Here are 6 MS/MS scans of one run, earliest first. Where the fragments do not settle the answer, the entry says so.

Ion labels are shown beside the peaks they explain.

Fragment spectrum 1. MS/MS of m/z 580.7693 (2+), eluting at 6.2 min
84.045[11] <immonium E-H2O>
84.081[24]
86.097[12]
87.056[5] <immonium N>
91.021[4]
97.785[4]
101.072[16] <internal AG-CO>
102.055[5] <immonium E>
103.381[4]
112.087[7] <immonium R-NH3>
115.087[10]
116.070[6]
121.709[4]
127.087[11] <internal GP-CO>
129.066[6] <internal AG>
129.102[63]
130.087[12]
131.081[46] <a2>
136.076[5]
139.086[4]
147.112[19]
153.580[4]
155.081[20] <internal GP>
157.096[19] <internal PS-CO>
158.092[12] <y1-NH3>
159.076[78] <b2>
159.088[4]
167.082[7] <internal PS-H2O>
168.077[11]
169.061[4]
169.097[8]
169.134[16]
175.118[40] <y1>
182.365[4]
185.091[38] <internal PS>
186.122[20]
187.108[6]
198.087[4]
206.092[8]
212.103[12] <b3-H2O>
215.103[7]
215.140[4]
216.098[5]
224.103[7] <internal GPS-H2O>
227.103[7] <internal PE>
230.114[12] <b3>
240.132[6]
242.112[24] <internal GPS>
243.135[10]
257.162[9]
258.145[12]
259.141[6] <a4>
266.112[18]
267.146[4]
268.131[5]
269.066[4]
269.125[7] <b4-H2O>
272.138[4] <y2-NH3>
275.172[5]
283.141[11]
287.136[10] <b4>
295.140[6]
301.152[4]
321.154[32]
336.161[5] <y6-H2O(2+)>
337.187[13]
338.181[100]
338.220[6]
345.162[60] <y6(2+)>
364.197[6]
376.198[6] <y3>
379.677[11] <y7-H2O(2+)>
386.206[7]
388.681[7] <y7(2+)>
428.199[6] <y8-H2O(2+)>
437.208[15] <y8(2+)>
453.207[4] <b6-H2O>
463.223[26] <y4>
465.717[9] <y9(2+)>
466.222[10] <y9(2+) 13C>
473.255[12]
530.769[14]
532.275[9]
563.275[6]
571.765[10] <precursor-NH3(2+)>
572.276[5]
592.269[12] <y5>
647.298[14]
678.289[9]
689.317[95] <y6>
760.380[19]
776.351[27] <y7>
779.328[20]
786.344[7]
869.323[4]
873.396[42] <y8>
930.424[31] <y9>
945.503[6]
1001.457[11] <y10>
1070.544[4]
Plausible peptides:
- SAAGPSPESSNR at M+1 (99%)
Mods: none | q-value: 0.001 | Taxon: Nitrospira moscoviensis

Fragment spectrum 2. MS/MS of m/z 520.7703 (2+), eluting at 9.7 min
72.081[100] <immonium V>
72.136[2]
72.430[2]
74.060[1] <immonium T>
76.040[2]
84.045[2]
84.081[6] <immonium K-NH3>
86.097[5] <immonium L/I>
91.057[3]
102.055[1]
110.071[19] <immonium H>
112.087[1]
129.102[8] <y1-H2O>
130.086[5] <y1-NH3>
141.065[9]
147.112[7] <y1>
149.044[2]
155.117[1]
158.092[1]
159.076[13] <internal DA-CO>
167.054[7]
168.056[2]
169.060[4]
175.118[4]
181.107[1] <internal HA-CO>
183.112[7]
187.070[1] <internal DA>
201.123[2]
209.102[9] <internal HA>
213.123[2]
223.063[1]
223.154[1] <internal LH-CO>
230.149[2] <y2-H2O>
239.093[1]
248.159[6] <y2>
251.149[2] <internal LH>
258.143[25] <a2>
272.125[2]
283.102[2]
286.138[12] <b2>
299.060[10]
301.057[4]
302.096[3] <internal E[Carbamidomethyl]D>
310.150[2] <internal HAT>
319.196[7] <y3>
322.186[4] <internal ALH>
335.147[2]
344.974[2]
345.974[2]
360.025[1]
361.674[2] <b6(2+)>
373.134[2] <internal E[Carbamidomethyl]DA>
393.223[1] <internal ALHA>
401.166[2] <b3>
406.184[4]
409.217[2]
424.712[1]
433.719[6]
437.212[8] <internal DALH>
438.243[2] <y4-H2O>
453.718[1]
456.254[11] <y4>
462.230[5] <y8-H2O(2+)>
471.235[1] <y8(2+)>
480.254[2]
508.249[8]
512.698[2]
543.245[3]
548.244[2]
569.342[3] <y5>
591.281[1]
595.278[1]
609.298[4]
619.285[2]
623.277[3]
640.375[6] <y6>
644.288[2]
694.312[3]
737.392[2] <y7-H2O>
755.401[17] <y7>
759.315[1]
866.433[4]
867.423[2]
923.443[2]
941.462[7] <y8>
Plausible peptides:
- VE[Carbamidomethyl]DALHATK (85%)
- none of these (15%)
Mods: carbamidomethylation on E2 | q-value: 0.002 | Taxon: Nitrospira moscoviensis

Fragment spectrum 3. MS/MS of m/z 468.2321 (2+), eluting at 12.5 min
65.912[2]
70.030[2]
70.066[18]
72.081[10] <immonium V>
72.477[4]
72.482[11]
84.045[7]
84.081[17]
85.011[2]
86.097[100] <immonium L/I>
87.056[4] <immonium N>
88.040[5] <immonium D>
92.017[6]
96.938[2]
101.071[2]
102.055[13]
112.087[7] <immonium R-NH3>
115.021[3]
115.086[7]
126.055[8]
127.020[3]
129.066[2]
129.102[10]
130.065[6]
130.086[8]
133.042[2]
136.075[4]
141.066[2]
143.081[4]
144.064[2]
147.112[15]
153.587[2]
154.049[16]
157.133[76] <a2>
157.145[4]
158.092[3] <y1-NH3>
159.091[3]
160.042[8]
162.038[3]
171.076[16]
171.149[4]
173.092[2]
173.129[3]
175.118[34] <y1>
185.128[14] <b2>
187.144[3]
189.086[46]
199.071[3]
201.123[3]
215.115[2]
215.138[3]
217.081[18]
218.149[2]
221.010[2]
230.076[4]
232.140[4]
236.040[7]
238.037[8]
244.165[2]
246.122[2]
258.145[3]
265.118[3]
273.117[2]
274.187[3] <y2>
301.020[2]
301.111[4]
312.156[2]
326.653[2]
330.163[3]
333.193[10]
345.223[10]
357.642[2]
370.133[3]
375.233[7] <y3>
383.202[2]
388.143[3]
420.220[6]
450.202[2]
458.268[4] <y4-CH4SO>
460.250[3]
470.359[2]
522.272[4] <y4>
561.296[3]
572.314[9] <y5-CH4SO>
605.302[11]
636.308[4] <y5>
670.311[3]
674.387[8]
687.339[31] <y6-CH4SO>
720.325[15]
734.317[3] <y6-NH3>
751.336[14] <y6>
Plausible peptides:
- ALDNM[Oxidation]TVR (90%)
Mods: oxidation on M5 | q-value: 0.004 | Taxon: Nitrospira moscoviensis

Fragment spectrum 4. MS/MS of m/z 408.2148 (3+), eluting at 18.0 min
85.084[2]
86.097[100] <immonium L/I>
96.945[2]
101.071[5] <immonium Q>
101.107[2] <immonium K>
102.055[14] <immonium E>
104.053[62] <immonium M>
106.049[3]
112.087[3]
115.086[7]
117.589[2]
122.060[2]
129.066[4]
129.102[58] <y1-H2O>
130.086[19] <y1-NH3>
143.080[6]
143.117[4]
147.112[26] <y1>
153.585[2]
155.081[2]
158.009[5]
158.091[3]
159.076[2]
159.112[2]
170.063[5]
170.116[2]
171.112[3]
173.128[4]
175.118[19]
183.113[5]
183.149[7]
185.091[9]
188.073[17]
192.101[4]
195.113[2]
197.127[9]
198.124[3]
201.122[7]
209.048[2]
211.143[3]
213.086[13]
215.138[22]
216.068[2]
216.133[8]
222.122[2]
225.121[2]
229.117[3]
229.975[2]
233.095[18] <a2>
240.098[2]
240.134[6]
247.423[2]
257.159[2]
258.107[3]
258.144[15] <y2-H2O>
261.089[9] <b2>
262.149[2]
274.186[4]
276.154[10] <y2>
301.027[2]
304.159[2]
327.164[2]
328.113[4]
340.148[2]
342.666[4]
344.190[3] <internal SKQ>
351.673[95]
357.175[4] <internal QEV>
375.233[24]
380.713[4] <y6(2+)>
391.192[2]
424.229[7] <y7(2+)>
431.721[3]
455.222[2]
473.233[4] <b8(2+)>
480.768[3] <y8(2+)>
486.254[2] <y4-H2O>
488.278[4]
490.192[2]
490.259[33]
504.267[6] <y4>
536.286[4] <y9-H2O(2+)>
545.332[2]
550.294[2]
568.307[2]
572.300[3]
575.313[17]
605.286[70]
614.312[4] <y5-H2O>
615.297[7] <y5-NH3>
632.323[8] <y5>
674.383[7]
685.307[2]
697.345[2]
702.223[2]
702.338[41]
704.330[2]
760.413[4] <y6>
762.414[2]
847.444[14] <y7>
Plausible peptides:
- MEISKQEVEK at M+2 (90%)
Mods: none | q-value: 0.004 | Taxon: Nitrospira moscoviensis

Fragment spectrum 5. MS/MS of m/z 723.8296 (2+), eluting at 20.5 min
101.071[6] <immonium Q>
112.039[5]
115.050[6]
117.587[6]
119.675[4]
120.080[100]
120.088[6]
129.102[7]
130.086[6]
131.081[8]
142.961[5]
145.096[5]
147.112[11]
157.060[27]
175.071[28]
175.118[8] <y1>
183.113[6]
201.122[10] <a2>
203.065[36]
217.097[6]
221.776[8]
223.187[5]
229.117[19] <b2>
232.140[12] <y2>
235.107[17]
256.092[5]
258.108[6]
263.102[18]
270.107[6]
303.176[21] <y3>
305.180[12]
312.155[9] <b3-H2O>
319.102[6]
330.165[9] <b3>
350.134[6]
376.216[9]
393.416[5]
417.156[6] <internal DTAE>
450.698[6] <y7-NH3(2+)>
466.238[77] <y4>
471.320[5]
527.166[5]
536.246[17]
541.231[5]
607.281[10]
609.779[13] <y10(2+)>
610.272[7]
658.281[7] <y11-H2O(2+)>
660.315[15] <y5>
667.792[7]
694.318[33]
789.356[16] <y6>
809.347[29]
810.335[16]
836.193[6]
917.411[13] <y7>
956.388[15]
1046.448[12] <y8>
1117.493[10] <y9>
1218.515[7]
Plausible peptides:
- IDTAEQEH[Carbamidomethyl]YAGR (75%)
- none of these (25%)

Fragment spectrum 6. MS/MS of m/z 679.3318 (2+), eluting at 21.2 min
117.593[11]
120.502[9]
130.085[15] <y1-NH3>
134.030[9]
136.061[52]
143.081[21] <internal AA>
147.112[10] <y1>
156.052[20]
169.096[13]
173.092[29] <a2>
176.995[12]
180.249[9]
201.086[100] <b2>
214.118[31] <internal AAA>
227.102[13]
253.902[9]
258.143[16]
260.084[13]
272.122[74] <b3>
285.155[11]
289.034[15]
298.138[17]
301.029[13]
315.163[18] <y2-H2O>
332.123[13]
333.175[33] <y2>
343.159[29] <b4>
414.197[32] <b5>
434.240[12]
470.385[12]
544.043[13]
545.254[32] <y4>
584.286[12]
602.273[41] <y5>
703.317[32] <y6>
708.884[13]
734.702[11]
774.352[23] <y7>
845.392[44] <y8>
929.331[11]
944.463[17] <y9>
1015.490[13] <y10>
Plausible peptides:
- AEAAAVAATGPDE[Carbamidomethyl]K (70%)
- none of these (30%)

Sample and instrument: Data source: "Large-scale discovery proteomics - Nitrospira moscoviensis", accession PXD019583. The origin of the sample is Nitrospira moscoviensis. Conditions of this sample: run type: fraction series; strain: M-1; genome: NZ_CP011801.1; material: cells; medium: NOB mineral salts medium with nitrite; setting: membrane bioreactor, steady state; extract: soluble protein fraction, high pH reversed-phase fractionated; fraction: high pH fraction 1. The peptides come from proteins digested with trypsin. Acquired on Q Exactive.